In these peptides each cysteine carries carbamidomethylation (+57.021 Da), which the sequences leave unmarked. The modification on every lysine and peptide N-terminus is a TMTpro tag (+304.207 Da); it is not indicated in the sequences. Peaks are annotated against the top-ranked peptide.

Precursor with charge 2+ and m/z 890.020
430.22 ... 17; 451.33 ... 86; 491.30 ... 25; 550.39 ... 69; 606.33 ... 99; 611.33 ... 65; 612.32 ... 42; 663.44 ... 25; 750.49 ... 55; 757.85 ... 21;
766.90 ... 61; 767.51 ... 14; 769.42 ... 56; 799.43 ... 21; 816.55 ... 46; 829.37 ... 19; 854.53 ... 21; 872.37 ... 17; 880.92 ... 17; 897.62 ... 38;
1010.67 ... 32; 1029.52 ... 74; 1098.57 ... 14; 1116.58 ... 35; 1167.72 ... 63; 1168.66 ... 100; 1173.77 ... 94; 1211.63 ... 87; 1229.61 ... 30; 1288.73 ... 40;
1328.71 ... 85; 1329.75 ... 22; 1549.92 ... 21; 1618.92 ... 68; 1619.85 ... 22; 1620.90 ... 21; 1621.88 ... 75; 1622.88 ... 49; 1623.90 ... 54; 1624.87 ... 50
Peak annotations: 451.33 = y1 +K | 550.39 = y2 +V | 663.44 = y3 +I | 750.49 = y4 +S | 897.62 = y5 +F | 1010.67 = y6 +L | 1173.77 = y7 +Y | 1288.73 = y8 +D | 491.30 = b1 +W | 606.33 = b2 +D | 769.42 = b3 +Y | 1029.52 = b5 +LF | 1116.58 = b6 +S | 1229.61 = b7 +I | 1328.71 = b8 +V | 1098.57 = b6-H2O | 1211.63 = b7-H2O | 854.53 = a4 | 880.92 = precursor-H2O++ | 1329.75 = b8 M+1
Shortlist:
1. WDYLFSIVK (firm, 99%)
Mods: only the fixed ones
Matched intensity: 54%
Neutral mass: 1778.025 Da

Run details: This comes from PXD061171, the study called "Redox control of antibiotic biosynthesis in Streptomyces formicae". Sampled organism(s): Streptomyces formicae. Experimental condition: material: whole-cell biomass; medium: SFM agar; time: 5 days growth. Proteolysis was carried out with trypsin. Fragmentation was carried out by CID, with Orbitrap Eclipse as the instrument. Fragment masses are of low resolution, good to about 0.5 m/z.